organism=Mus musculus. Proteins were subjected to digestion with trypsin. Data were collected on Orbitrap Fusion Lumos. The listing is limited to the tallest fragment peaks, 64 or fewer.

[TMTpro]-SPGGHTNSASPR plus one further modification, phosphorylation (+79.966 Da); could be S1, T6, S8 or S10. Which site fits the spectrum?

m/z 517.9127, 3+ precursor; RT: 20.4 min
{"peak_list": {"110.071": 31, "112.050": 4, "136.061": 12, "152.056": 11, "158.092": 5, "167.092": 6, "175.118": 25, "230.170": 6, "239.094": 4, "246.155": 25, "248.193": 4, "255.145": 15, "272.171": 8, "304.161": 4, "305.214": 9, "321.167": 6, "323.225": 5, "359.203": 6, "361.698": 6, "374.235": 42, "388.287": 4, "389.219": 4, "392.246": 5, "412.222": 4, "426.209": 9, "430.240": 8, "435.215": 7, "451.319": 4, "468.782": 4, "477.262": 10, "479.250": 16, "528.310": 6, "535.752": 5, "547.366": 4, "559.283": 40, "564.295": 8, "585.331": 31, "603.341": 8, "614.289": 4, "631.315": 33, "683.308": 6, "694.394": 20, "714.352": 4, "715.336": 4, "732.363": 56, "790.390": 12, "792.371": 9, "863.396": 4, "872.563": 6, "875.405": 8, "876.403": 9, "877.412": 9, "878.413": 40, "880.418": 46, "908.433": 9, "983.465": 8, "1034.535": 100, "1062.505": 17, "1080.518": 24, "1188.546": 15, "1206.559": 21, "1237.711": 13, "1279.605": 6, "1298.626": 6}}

The modified residue is S1: [TMTpro]-S[Phospho]PGGHTNSASPR. Take y7 at 732.363, y10 at 983.465 and y11 at 1080.518: this evidence fits S1 and not T6. Checked against y6 at 631.315, y7 at 732.363 and y11 at 1080.518: S1 fits, no fit for S8. The observation of y6 at 631.315, y7 at 732.363 and y11 at 1080.518 is consistent with S1 and inconsistent with S10.

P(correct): 99%
Ions assigned:
110.071	Imm-H
158.092	y1-NH3
175.118	y1
255.145	y2-NH3
272.171	y2
305.214	cleaved tag
359.203	y3
361.698	b5-H3PO4 2+
426.209	y8-H2O 2+
430.240	y4
435.215	y8 2+
528.310	b3-H3PO4
585.331	b4-H3PO4
614.289	y6-NH3
631.315	y6
683.308	b4
714.352	y7-H2O
715.336	y7-NH3
732.363	y7
908.433	y9-H2O
983.465	y10
1062.505	y11-H2O
1080.518	y11